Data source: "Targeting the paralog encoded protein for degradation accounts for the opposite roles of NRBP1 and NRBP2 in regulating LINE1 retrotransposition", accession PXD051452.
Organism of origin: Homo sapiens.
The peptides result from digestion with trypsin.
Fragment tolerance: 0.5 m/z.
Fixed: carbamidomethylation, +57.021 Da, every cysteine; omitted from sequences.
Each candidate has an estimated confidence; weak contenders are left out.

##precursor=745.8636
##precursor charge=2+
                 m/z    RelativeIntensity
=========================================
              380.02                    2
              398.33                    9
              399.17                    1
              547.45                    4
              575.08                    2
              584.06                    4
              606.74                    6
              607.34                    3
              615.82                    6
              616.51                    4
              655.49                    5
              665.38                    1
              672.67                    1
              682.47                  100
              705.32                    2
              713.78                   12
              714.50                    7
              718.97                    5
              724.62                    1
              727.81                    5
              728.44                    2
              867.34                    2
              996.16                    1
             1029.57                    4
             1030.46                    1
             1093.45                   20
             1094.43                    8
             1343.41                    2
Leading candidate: FLHPEVTETM[+15.9949]E[+14.0157]K
Certainty: 45%
Next best: FLHPEVTE[+14.0157]TM[+15.9949]EK - 45%
Too few site-determining ions to place the modification firmly.
Organism: Homo sapiens
Precursor neutral mass: 1489.713 Da
What each peak is, taking the likeliest candidate:
m/z 867.34: y7
m/z 1093.45: y9
m/z 547.45: y9++
m/z 615.82: y10++
m/z 398.33: b3
m/z 606.74: y10-H2O++
m/z 380.02: b3-H2O
m/z 705.32: b6-H2O
m/z 399.17: b3 iso1
m/z 1094.43: y9 iso1